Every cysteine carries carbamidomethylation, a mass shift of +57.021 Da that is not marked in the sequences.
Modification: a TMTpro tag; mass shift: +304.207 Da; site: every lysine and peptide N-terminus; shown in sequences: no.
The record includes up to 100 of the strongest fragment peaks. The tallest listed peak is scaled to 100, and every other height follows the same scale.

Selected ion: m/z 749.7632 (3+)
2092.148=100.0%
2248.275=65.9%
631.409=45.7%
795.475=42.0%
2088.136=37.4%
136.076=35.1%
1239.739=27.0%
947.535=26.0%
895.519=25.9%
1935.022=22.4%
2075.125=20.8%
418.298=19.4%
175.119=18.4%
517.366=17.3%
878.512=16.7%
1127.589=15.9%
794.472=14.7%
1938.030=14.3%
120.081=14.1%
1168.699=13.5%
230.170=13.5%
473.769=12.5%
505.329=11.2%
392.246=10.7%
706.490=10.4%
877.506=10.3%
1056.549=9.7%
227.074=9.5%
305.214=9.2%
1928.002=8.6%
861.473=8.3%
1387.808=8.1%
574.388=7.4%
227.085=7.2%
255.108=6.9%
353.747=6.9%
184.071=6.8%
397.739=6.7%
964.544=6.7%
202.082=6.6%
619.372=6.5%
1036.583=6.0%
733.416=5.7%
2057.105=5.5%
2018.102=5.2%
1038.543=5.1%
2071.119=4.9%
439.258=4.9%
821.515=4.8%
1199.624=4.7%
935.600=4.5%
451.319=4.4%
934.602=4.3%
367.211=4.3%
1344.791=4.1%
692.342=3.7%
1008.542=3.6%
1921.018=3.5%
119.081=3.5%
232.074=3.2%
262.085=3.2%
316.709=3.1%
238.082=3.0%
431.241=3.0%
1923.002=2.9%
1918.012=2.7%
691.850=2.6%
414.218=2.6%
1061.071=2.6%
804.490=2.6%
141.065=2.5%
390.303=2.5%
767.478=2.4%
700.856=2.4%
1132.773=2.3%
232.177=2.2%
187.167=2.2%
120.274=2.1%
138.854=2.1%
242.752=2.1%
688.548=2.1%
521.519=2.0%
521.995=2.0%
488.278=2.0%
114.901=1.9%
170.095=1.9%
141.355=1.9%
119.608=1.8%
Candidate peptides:
1) SLNNQFASFIDKVR 99%
Modifications: only the fixed ones; Error: +0.4 ppm; Share of listed intensity explained: 17%; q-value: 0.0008; Source protein: Keratin, type II cytoskeletal 1 (KRT1, P04264); Location: 186-199; Neutral mass: 2246.268 Da
Peaks accounted for:
120.08: imm F
175.12: y1
305.21: cleaved tag
353.75: y3(2+)
392.25: b1
505.33: b2
619.37: b3
706.49: y3
733.42: b4
804.49: y4-17
821.52: y4
861.47: b5
934.60: y5
935.60: y5 M+1
1008.54: b6
1168.70: y7
1239.74: y8

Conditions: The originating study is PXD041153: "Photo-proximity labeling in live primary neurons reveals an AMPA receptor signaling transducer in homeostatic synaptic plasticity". The sample was obtained from Rattus norvegicus. Sample conditions: material: primary neurons. Enzyme used for proteolysis: trypsin. Spectrometer: Orbitrap Exploris 480. The peak lists were processed by MaxQuant, which moves fragments of known charge to their 1+ m/z.